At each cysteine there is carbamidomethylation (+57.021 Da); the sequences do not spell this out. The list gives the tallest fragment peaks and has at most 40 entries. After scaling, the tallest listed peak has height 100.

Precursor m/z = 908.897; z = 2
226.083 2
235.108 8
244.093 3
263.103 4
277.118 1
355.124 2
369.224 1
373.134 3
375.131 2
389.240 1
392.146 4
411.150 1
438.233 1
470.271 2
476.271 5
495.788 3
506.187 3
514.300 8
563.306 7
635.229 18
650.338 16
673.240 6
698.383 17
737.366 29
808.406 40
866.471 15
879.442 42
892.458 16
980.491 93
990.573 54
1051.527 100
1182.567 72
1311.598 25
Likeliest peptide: DFENEMATAASSSSLEK - 0.99
Modifications: none
Calculated mass: 1815.7833 Da
Share of listed intensity explained: 79%
Bonds covered: 13 of 16
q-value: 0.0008
Measured neutral mass: 1815.779 Da
Order not fixed by the main ion series: D1-F2, L15-K17
Marked peaks: 226.083 is int(EN-H2O); 235.108 is a2; 244.093 is int(EN); 263.103 is b2; 277.118 is int(FE); 355.124 is int(ENE-H2O); 373.134 is int(ENE); 375.131 is int(NEM); 389.240 is y3; 392.146 is b3; 476.271 is y4; 506.187 is b4; 563.306 is y5; 635.229 is b5; 650.338 is y6; 737.366 is y7; 808.406 is y8; 879.442 is y9; 980.491 is y10; 1051.527 is y11; 1182.567 is y12; 1311.598 is y13

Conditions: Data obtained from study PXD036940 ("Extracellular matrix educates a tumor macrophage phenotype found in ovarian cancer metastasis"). The sample was taken from Homo sapiens. The sample: clinical group: ovarian cancer metastasis; extract: ECM enrichment, urea solubilization, trypsin digest. Enzyme used for proteolysis: trypsin. The peptides were measured on Q Exactive.